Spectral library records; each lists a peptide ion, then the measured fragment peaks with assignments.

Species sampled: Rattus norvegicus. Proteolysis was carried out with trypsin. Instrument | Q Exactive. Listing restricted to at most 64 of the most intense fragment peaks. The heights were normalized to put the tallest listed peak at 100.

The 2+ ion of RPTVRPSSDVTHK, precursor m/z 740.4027
129.103 8 y1-H2O
147.113 8 y1
156.077 10
157.109 26
175.119 8
239.112 8 TH internal
254.162 8 b2
266.161 12 y2-H2O
284.171 21 y2
385.218 8 y3
484.284 30 y4
498.766 34 b9^2
499.275 11
568.363 10
607.829 10
610.382 11 b5
653.357 10 y12-H2O^2
667.345 19 b12^2
667.848 34
676.365 86
676.849 42
710.875 13
718.397 14
723.391 11
731.392 60 p-H2O^2
731.898 100 p-NH3^2
732.386 34
870.444 12 y8
979.491 14 b9-NH3
996.516 14 b9
1179.612 11 b11-NH3
1323.698 20 y12
P(correct): 99%

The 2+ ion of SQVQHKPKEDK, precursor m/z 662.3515
129.102 16 y1-H2O
130.086 8 y1-NH3
142.296 6
147.113 10 y1
154.356 6
155.474 7
174.789 8
187.041 7
216.097 100 b2
218.890 8
226.154 8 KP internal
262.140 13 y2
266.160 18 HK internal
315.168 18 b3
373.170 11 y3-H2O
442.242 10
509.776 10
598.316 20 y5-H2O
616.328 77 y5
708.380 35 b6
744.417 39 y6
881.484 19 y7
1047.457 15
P(correct): 99%

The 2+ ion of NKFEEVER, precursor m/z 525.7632
120.081 6 immonium F
129.102 58
136.075 3
147.113 5
158.092 4 y1-NH3
175.118 25 y1
184.108 16
186.124 3
198.122 8
208.107 3
209.093 42
225.135 4 b2-H2O
226.118 24 b2-NH3
243.146 11 b2
258.161 5
269.126 4
277.119 5 FE internal
286.153 8 y2-H2O
287.132 4 y2-NH3
304.164 5 y2
355.177 5
373.188 6 b3-NH3
386.199 3 y3-NH3
390.214 9 b3
403.226 10 y3
406.161 5 FEE internal
468.742 6 y7^2
470.306 3
473.732 15
517.249 6 p-NH3^2
532.268 17 y4
643.302 7 y5-H2O
661.316 50 y5
808.383 100 y6
P(correct): 99%

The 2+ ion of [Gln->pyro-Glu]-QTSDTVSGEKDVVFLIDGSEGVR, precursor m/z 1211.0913
129.103 15
138.054 9
175.118 20 y1
331.209 21 y3
415.143 12 b4
498.185 49 b5-H2O
499.182 9
516.192 51 b5
597.248 33 b6-H2O
598.258 11
604.303 100 y6
615.258 10 b6
702.303 10 b7
719.327 38 y7
832.415 32 y8
945.504 31 y9
946.495 14
1092.571 49 y10
1131.470 21 b11
1132.488 12
1191.649 26 y11
1192.629 20
1202.569 13 p-NH3^2
1230.547 14 b12
1290.702 22 y12
1405.728 23 y13
1533.798 12 y14
1534.843 12
1632.743 9
1719.884 10 y16
1806.891 21 y17
1808.936 9
P(correct): 99%